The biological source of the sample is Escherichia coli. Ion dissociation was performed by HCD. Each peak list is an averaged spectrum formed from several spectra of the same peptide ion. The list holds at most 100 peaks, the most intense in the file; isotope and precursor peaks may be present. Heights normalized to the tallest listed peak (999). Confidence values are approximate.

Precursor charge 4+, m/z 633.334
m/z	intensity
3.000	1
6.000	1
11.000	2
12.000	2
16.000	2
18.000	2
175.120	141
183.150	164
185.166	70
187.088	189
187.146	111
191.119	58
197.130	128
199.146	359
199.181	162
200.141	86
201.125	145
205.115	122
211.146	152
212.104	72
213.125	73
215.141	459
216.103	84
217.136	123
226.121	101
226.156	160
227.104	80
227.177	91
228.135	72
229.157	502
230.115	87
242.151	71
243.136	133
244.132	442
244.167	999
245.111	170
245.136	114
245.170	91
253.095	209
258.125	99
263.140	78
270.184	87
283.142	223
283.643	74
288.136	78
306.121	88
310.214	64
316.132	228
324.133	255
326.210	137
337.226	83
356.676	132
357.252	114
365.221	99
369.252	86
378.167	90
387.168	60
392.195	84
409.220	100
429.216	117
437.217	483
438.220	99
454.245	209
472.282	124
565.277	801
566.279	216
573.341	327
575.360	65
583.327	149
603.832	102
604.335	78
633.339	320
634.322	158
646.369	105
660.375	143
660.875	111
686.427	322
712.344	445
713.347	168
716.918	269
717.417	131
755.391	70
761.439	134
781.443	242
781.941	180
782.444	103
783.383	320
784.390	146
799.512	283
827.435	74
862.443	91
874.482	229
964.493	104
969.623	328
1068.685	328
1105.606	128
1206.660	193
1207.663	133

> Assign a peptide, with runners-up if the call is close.
HDAIQFAWELLTSEKWFALPK
How sure: high
Competing matches: -

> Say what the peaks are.
  244.167 y(2)
  565.277 b(5)
  437.217 b(4)
  215.141 LT internal
  712.344 b(6)
  633.339 prec++++
  783.383 b(7)
  716.918 y(12)++
  324.133 b(3)
  781.443 y(13)++
  874.482 y(14)++
  316.132 WE internal
  283.142 b(5)++
  566.279 b(5) M+1
  253.095 b(2)
  1206.660 y(10)
  781.941 y(13)++ M+1
  713.347 b(6) M+1
  183.150 LP-CO internal
  199.181 LL-CO internal
  226.156 y(2)-H2O
  211.146 LP internal
  583.327 y(14)+++
  784.390 b(7) M+1
  660.375 y(11)++
  761.439 y(6)
  243.136 EL internal
  1207.663 y(10) M+1
  356.676 b(6)++
  717.417 y(12)++ M+1
  197.130 LT-H2O internal
  1105.606 y(9)
  429.216 WEL internal
  357.252 y(3)
  660.875 y(11)++ M+1
  187.146 LT-CO internal
  782.444 y(13)++ M+2
  603.832 y(10)++
  409.220 a(4)
  258.125 AW internal
  438.220 b(4) M+1
  227.177 LL internal
  245.170 y(2) M+1
  306.121 b(3)-H2O
  392.195 b(7)++
  288.136 WE-CO internal
  604.335 y(10)++ M+1
  283.643 b(5)++ M+1
  242.151 IQ internal
  755.391 a(7)
  575.360 y(5)
  387.168 AWE internal

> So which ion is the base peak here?
The peak at m/z 244.167 comes from y(2), that is, the last 2 residues (PK), charge 1+.